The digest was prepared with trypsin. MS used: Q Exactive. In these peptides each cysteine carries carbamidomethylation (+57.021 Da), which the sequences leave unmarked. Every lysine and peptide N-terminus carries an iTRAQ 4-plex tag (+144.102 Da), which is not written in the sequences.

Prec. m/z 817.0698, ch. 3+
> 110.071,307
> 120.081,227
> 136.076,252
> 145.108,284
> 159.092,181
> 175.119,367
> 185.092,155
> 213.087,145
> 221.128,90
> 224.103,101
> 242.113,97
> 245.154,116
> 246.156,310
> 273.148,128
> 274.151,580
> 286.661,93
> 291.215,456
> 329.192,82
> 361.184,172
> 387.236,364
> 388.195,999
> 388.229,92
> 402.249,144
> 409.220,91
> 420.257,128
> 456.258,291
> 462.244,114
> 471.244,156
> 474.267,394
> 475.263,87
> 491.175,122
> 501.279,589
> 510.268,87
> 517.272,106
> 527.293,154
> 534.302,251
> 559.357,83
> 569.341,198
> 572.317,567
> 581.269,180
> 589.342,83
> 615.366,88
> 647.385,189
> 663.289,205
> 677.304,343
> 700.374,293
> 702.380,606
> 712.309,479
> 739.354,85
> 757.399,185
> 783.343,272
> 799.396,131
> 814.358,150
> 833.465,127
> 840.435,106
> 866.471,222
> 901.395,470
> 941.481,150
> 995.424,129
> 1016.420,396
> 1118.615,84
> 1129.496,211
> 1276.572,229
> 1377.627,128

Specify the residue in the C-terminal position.
Arginine, written R.

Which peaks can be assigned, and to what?
y1+ at 175.119; y3+ at 388.229; y4+ at 517.272; y5+ at 677.304; y6+ at 814.358; y7+ at 901.395; y8+ at 1016.420; y9+ at 1129.496; y10+ at 1276.572; y11+ at 1377.627; b3+ at 388.195; b4+ at 501.279; b5+ at 572.317; b6+ at 700.374; b7+ at 757.399; b8-H2O+ at 840.435; b9-H2O+ at 941.481; H immonium at 110.071; F immonium at 120.081; intact tag at 145.108

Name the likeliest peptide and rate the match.
GADIAQGTTLTFLDSHCEVNR (99%)

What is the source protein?
Polypeptide N-acetylgalactosaminyltransferase 14 (Galnt14, Q8BVG5), residues 186 to 206.

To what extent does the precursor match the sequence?
Against the calculated m/z of 817.0681, the error is +2.1 ppm.

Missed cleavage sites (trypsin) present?
The peptide contains none.

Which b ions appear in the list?
b3, b4, b5, b6 and b7.